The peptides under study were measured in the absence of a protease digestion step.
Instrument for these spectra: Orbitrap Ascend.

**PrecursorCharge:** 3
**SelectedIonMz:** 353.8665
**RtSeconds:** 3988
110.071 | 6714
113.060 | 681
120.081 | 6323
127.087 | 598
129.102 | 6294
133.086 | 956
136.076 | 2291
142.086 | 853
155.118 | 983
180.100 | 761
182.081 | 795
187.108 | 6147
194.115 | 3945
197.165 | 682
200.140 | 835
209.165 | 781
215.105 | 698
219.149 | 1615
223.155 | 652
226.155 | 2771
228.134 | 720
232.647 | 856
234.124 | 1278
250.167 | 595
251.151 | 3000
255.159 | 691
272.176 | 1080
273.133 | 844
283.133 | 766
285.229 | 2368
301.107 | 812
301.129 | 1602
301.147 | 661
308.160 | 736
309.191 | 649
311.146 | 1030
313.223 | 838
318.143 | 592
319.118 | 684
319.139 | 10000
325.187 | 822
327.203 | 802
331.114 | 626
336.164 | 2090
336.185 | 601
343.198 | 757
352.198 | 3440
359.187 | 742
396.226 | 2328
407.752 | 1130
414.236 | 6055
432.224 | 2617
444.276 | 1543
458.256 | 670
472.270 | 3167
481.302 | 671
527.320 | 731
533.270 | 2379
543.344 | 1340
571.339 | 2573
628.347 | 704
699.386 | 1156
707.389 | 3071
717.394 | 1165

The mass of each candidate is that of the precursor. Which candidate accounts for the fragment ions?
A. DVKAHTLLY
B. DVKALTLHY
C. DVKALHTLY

B, which is DVKALTLHY. In terms of matched b and y ions, the counts are 5 for A, 9 for B and 7 for C.

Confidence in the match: confident
Assignments: imm(H) = 110.07; imm(Y) = 136.08; y1 = 182.08; a2 = 187.11; b2 = 215.11; b5-H2O++ = 255.16; y2-H2O = 301.13; int KAL = 313.22; y2 = 319.14; b3-H2O = 325.19; b3 = 343.20; int TLH = 352.20; b4-H2O = 396.23; b4 = 414.24; y3 = 432.22; b5 = 527.32; y4 = 533.27; y5-H2O = 628.35; y6-H2O = 699.39; y6 = 717.39